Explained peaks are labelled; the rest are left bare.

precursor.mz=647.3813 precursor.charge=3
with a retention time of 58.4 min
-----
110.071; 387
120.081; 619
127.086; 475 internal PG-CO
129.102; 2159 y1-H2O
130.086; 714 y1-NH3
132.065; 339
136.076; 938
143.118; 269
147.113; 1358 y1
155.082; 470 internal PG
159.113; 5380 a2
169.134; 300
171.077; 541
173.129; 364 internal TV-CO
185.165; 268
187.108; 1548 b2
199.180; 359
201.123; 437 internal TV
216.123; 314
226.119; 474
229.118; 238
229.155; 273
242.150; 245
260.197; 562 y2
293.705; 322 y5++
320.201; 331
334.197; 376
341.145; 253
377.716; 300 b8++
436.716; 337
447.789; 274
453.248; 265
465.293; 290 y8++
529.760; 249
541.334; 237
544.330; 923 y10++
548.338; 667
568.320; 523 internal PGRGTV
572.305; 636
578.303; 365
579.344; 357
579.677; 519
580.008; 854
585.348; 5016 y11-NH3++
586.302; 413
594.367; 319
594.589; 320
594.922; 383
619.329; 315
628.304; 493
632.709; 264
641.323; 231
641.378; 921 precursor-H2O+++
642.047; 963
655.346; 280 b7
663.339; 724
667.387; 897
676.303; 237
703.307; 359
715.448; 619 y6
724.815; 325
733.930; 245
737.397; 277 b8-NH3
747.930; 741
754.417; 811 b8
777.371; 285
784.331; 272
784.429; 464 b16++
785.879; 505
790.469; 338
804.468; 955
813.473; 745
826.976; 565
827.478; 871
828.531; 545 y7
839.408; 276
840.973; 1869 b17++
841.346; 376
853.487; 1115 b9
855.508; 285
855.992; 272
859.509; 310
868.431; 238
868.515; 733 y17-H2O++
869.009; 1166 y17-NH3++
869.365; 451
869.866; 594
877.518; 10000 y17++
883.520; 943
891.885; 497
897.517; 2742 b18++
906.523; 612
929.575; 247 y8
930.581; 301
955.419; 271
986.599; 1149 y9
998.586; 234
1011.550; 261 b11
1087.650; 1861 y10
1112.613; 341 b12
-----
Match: SVPGRGTVVTGTLERGILK
How sure: 0.99
Molecular formula: C84H150N26O26
Mass error: +0.3 ppm
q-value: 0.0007
Taxon: Homo sapiens

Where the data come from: Sample from Homo sapiens. Recorded for this sample: extract: HLA-I bound peptides (immunoprecipitation). No digest: the peptides were measured without adding a protease. Recorded with HCD fragmentation (instrument: Orbitrap Fusion Lumos).